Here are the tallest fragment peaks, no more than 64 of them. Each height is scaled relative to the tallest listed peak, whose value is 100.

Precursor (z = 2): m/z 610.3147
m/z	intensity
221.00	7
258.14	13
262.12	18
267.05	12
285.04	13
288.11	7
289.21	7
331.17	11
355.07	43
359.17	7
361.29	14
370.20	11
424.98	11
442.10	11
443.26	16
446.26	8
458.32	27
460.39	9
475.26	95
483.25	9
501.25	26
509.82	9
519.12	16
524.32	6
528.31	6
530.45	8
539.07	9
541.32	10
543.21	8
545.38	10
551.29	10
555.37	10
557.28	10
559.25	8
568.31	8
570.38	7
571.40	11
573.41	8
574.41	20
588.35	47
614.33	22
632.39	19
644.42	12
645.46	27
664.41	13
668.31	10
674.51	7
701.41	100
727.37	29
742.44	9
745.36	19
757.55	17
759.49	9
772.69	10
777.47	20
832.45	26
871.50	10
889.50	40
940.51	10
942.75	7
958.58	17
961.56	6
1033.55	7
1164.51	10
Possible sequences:
1. ADGSGMLINVSR (confidence 99%)
Elemental formula: C49H86N16O18S | Explained intensity: 52% | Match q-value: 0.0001 | Order taken from the database: A1-D2, G3-S4, S11-R12
Annotation: 262.12 is y2, 331.17 is b4, 361.29 is y3, 370.20 is b5-18, 475.26 is y4, 501.25 is b6-18, 519.12 is b6, 570.38 is y5-18, 588.35 is y5, 614.33 is b7-18, 632.39 is b7, 701.41 is y6, 727.37 is b8-18, 745.36 is b8, 832.45 is y7, 871.50 is y8-18, 889.50 is y8, 940.51 is b10-18, 958.58 is b10 or y9-18, 1033.55 is y10

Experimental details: The sample material stems from Leishmania donovani. Sample details: strain: HU3; material: promastigote cells; time: mid-logarithmic growth phase; medium: RPMI with 10% fetal bovine serum and hemin. Proteolytic enzyme: trypsin. Instrument for these spectra: LTQ Orbitrap Velos. Low-resolution MS/MS; allow 0.5 m/z on fragment masses.